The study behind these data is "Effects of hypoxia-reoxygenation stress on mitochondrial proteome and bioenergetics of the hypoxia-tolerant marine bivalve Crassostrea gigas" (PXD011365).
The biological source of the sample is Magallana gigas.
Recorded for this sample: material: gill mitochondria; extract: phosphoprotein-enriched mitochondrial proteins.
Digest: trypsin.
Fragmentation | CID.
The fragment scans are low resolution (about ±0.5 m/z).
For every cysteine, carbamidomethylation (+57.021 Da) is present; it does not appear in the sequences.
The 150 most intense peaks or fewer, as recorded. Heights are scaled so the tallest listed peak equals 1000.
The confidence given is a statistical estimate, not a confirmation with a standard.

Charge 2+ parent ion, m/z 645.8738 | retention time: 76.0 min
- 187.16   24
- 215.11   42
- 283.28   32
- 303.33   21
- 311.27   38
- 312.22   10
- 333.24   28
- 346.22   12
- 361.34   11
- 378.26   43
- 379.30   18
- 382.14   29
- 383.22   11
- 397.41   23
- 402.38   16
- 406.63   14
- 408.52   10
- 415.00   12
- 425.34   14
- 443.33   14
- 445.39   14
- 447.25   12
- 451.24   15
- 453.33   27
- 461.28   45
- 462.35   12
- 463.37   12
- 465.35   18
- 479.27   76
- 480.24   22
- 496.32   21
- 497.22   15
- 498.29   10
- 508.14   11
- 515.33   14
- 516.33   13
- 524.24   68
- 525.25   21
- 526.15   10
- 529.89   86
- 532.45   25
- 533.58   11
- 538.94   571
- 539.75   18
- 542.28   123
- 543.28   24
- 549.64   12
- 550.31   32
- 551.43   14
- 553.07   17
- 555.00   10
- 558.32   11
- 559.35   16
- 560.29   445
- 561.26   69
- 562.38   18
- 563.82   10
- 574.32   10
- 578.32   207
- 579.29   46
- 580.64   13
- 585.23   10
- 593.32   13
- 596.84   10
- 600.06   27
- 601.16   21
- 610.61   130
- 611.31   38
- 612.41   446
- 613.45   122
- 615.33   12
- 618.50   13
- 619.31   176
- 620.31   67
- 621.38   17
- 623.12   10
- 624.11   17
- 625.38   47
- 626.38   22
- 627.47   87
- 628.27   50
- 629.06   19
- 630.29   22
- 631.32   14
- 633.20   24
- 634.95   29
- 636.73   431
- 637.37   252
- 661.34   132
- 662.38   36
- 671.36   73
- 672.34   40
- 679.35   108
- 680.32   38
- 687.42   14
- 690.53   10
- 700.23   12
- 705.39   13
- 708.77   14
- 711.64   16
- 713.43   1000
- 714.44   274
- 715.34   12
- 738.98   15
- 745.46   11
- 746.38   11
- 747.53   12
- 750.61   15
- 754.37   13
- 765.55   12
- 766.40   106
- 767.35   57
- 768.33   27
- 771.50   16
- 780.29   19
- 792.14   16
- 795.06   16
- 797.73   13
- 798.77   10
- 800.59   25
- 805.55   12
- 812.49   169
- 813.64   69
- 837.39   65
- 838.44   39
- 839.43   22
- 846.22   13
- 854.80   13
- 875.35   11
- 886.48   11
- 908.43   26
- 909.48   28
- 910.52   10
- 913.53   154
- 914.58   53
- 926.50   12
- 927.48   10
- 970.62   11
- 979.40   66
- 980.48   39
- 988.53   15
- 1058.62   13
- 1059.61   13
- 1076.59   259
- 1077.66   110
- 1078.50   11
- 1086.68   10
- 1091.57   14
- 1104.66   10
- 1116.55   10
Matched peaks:
187.16  a2
215.11  b2
378.26  b3
461.28  b4-H2O
462.35  b4-H2O M+1
479.27  b4
480.24  b4 M+1
529.89  y9-H2O++
538.94  y9++
550.31  a5
560.29  b5-H2O
561.26  b5-H2O M+1
578.32  b5
579.29  b5 M+1
612.41  y5
613.45  y5 M+1
636.73  parent-H2O++
661.34  b6-H2O
662.38  b6-H2O M+1
679.35  b6
680.32  b6 M+1
713.43  y6
714.44  y6 M+1
812.49  y7
813.64  y7 M+1
913.53  y8
914.58  y8 M+1
1076.59  y9
1077.66  y9 M+1
Peptide: TIYTVTPLVQR (99%)
Modifications: none; Elemental formula: C59H99N15O17; Monoisotopic mass: 1289.7343 Da; Neutral mass: 1289.733 Da